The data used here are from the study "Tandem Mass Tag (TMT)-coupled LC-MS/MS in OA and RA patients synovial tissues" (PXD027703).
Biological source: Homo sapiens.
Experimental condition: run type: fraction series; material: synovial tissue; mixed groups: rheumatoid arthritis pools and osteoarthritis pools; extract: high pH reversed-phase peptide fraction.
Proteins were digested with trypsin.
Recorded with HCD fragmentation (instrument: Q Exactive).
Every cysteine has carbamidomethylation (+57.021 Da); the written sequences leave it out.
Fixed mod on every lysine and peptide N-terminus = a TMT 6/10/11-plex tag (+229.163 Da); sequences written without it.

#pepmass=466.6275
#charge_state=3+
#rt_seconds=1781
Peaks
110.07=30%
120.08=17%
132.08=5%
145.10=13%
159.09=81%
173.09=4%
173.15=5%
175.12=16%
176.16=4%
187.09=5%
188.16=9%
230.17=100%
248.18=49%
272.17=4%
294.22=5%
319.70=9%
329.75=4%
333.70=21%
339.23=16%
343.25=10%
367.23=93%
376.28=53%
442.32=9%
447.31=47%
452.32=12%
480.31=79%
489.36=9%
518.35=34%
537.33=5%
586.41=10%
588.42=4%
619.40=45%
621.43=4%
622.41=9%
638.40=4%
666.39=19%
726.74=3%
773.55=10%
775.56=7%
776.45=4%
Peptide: HIWITAAK (confidence 99%)
Theoretical neutral mass: 1396.8597 Da; Intensity explained: 75%; Cleavages seen: 7 of 7; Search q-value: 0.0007; Protein's organism: Homo sapiens; Stretches of unproven order: none
Assigned peaks: imm. H at 110.07, internal TA-CO at 145.10, imm. W at 159.09, internal TA at 173.09, cleaved tag at 230.17, b3²⁺ at 333.70, a1 at 339.23, b1 at 367.23, y1 at 376.28, y2 at 447.31, a2 at 452.32, b2 at 480.31, y3 at 518.35, y4 at 619.40, a3 at 638.40, b3 at 666.39